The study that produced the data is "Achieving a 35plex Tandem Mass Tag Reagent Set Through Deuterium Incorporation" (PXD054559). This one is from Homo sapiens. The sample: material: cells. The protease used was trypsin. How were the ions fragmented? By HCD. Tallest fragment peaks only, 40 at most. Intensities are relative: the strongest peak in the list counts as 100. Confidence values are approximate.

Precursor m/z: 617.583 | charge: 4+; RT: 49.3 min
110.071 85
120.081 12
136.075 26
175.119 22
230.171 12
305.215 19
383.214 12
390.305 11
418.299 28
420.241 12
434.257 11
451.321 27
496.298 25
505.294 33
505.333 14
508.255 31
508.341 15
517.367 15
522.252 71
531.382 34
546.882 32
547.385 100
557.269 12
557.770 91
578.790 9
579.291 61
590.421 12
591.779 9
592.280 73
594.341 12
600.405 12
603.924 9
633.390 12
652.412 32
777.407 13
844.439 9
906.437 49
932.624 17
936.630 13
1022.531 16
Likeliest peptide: [TMTpro]-NDTAAVQLHFVSGNNVLAHR
Chance of being right: 60%
Neutral mass: 2466.303 Da
Labelled peaks:
mz,ion
110.07,immonium H
120.08,immonium F
175.12,y1
305.22,cleaved tag
383.21,y3
496.30,y4
777.41,b5